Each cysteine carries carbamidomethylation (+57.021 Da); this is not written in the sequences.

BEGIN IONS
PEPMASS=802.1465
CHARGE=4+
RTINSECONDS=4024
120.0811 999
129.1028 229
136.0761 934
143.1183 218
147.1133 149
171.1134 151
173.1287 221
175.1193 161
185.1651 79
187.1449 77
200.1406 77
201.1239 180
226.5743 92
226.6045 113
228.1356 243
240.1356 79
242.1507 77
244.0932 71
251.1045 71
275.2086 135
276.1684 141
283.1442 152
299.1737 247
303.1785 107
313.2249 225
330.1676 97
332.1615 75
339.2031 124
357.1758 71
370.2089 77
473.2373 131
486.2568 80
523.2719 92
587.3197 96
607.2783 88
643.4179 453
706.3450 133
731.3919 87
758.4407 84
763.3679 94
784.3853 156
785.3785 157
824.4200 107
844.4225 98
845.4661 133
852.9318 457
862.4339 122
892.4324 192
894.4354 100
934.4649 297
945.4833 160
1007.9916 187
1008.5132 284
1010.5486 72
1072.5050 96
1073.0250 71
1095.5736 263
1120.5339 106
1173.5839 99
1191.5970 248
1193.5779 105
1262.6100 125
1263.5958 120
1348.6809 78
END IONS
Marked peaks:
imm. F 120.0811
y1-H2O 129.1028
imm. Y 136.0761
y1 147.1133
int VT-CO 173.1287
int QV-CO 200.1406
int VT 201.1239
int QV 228.1356
int GGE 244.0932
b2 251.1045
y2 275.2086
int TVE 330.1676
b3-H2O 332.1615
b5 607.2783
y6 643.4179
b6 706.3450
y14++ 731.3919
y7 758.4407
b7 763.3679
y16++ 824.4200
b8-H2O 844.4225
y8 845.4661
y17++ 852.9318
b8 862.4339
y18++ 934.4649
b9-H2O 945.4833
y19++ 1007.9916
y20++ 1072.5050
y10 1095.5736
b11-H2O 1173.5839
b11 1191.5970
y13 1348.6809
Best match: YSVEQVGVTVEFYGGELN[-17.0265]GVSYSDPATVKK (likely)
Measured neutral mass: 3204.557 Da

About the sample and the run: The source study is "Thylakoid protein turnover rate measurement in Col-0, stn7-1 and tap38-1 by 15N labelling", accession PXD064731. The material is from Arabidopsis thaliana. The peptides result from digestion with trypsin. Instrument: Orbitrap Exploris 240, HCD.